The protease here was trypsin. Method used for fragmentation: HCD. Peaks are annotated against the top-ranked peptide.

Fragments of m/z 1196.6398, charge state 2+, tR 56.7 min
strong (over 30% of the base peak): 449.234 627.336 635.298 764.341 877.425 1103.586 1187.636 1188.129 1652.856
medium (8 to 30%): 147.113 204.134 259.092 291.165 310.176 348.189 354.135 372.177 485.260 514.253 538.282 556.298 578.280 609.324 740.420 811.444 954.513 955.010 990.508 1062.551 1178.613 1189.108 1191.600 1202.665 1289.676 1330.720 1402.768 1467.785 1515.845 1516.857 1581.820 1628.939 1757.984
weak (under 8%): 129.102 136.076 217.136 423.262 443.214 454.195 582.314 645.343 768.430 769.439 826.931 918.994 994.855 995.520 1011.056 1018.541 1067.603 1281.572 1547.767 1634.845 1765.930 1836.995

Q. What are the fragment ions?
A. 129.10 y1-H2O+, 147.11 y1+, 204.13 y2+, 259.09 b2+, 291.17 y3+, 348.19 y4+, 372.18 b3+, 449.23 y5+, 485.26 b4+, 538.28 b5-H2O+, 556.30 b5+, 578.28 y6+, 609.32 b6-H2O+, 627.34 b6+, 635.30 y7+, 645.34 b12++, 740.42 b7+, 764.34 y8+, 811.44 b8+, 826.93 y16++, 877.43 y9+, 918.99 y18++, 954.51 y19++, 955.01 y19++ isotope, 990.51 y10+, 1011.06 y20++, 1062.55 b10+, 1067.60 y21++, 1103.59 y11+, 1187.64 parent-H2O++, 1188.13 parent-NH3++, 1202.67 y12+, 1289.68 b12+, 1330.72 y13+, 1402.77 b13+, 1467.79 y14+, 1515.85 b14+, 1516.86 b14+ isotope, 1581.82 y15+, 1628.94 b15+, 1634.85 y16-H2O+, 1652.86 y16+, 1757.98 b16+, 1765.93 y17+, 1837.00 y18+

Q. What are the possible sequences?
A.
* EELLAAIANHQVLIIEGETGSGK | 99%

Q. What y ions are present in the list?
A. y1, y2, y3, y4, y5, y6, y7, y8, y9, y10, y11, y12, y13, y14, y15, y16, y17, y18, y19, y20 and y21.

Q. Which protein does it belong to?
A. Pre-mRNA-splicing factor ATP-dependent RNA helicase DHX16 (DHX16, O60231), residues 406 to 428.

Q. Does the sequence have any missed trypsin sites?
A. Zero.

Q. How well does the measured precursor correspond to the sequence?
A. The expected m/z is 1196.6396, making the error +0.2 ppm.